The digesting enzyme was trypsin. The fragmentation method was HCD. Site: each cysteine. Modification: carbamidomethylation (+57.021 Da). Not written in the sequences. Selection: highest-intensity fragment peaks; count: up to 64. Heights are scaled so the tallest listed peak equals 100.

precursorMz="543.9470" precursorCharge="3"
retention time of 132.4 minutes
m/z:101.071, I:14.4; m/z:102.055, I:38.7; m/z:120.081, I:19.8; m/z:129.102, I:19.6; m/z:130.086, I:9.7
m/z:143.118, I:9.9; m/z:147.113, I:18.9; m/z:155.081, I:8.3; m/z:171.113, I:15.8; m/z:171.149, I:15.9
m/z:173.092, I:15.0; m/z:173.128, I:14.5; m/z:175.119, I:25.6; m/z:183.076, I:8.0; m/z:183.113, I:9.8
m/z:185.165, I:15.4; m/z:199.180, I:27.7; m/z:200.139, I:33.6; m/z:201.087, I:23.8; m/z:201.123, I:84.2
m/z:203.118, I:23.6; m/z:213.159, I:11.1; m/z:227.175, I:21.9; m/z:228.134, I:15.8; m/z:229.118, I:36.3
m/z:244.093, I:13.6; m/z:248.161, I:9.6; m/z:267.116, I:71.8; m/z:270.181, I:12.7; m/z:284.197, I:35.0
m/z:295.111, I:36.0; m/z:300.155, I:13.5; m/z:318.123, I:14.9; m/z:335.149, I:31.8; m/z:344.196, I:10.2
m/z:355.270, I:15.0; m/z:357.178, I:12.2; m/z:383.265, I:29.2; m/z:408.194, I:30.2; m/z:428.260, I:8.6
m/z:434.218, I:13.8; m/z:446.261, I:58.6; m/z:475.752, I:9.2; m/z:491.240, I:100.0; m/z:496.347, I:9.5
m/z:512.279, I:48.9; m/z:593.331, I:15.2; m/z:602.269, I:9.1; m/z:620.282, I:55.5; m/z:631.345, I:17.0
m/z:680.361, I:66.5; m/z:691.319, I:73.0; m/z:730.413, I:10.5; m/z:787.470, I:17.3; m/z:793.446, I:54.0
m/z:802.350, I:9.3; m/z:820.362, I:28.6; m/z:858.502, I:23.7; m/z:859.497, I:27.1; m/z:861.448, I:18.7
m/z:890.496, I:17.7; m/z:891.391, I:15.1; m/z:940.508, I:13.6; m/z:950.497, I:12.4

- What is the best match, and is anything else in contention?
  LGLVLDQAEAEGVCR
Match confidence: 0.99
Could also be: none found

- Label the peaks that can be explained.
  y4 491.240, y6 691.319, y5 620.282, b8-NH3 793.446, imm(E) 102.055, b3 284.197, y2 335.149, b4 383.265, y7 820.362, y1 175.119, b2 171.113, y8 891.391, a4 355.270, y2-NH3 318.123, imm(Q) 101.071, y3 434.218, int. GLV 270.181, int. LDQ 357.178, a2 143.118, b5 496.347, y7-H2O 802.350, y5-H2O 602.269
Looks chimeric with: DLASVNNLLK/2 at m/z 543.81, with y1 147.113, b2 229.118, b3 300.155, y7 787.470, y8 858.502, b9 940.508